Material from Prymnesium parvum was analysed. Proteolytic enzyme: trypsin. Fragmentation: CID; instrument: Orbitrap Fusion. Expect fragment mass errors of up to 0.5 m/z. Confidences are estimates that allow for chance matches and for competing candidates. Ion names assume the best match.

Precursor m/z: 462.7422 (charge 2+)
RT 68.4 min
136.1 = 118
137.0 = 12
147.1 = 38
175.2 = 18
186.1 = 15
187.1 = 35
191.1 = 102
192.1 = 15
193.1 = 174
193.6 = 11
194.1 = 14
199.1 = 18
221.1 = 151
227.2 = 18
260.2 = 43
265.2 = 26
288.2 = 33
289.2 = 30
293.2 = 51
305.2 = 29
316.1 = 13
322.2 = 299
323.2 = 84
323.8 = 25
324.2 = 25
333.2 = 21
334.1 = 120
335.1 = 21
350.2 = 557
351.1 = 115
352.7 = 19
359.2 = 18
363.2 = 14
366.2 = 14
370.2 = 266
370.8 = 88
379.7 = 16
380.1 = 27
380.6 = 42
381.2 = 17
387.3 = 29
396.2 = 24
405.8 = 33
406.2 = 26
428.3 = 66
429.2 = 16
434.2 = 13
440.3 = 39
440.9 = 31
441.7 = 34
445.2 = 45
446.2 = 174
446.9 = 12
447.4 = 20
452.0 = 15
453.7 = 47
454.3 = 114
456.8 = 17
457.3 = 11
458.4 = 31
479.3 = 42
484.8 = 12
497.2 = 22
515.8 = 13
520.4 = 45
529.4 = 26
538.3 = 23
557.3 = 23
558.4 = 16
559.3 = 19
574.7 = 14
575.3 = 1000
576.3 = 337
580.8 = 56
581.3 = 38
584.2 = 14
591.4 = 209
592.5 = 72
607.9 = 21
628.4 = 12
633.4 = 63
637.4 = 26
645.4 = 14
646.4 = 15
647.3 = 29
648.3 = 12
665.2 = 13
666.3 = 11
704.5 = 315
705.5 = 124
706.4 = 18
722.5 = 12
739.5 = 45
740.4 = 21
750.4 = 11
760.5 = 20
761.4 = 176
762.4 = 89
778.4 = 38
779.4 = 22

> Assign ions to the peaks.
ion	m/z
y5	575.3
b2	350.2
y5 13C	576.3
a2	322.2
y6	761.4
y4	446.2
b2 13C	351.1
y6 13C	762.4
y4-18	428.3
y2	260.2
b3	479.3
b6	778.4
y1	147.1
b5-18	647.3
y5-18	557.3
b6 13C	779.4
b6-18	760.5
y4-18 13C	429.2
b5-18 13C	648.3

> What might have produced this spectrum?
YWESVIK
Confidence: 99%

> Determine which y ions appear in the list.
y1, y2, y4, y5 and y6.

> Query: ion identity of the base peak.
mz=575.3; ion=y5; description=the last 5 residues (ESVIK), charge 1+

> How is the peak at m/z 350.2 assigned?
At m/z 350.2 the ion is b2, which denotes the first 2 residues (YW), charge 1+.